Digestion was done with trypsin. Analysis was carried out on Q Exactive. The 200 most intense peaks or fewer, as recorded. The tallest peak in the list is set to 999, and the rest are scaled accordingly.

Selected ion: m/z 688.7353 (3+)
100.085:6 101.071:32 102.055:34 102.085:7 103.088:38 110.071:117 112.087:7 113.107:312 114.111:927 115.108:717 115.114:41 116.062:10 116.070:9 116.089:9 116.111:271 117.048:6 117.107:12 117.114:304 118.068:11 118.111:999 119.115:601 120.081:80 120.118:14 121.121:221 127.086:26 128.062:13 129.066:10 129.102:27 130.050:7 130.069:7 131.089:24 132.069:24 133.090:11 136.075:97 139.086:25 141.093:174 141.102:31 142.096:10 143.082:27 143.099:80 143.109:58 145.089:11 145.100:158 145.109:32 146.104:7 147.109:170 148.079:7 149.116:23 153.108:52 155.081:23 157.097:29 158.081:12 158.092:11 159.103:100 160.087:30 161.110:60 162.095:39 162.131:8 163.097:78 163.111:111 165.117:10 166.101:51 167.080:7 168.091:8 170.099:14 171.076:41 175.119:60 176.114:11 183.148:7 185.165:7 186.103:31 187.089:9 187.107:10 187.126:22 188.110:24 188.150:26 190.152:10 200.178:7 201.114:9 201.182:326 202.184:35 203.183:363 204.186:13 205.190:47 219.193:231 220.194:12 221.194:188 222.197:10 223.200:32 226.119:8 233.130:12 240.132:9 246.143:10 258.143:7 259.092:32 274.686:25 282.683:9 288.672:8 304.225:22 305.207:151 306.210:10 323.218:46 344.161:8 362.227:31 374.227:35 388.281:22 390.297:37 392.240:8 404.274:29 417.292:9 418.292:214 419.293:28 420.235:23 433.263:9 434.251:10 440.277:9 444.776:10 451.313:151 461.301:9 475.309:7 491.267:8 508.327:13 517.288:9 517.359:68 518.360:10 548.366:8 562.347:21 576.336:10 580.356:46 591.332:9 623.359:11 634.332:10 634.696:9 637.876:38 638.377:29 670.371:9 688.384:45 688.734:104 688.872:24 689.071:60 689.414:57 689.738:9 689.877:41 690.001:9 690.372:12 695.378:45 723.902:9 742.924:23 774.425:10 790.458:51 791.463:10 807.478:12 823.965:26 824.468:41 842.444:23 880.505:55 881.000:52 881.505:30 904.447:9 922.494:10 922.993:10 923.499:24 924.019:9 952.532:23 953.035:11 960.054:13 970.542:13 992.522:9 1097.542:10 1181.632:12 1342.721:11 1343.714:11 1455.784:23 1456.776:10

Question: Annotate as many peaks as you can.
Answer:
  451.313 y1
  580.356 y2
  695.378 y3
  842.444 y4
  637.876 y5(2+)
  723.902 y7(2+)
  774.425 y8(2+)
  823.965 y9(2+)
  418.292 b1
  517.359 b2
  790.458 b5
  742.924 b8(2+)
  562.347 y2-18
  390.297 a1
  688.734 parent(3+)
  102.055 immonium E
  305.207 tag ion
  113.107 tag reporter
  114.111 tag reporter
  115.108 tag reporter
  115.114 tag reporter
  116.111 tag reporter
  117.107 tag reporter
  117.114 tag reporter
  118.111 tag reporter
  119.115 tag reporter
  120.118 tag reporter
  121.121 tag reporter
  306.210 tag ion 13C
  419.293 b1 13C
  518.360 b2 13C
  638.377 y5(2+) 13C
  689.071 parent(3+) 13C
  791.463 b5 13C
  824.468 y9(2+) 13C

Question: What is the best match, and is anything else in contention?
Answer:
1. [iTRAQ8plex]-IVTGDK[iTRAQ8plex]FDEK[iTRAQ8plex], high

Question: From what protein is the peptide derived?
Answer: Phosphoglycerate kinase (pgk-1, A0A0V1FS41), residues 374 to 383.

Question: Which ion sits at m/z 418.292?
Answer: It is b1 at m/z 418.292: the first residue (I), charge 1+.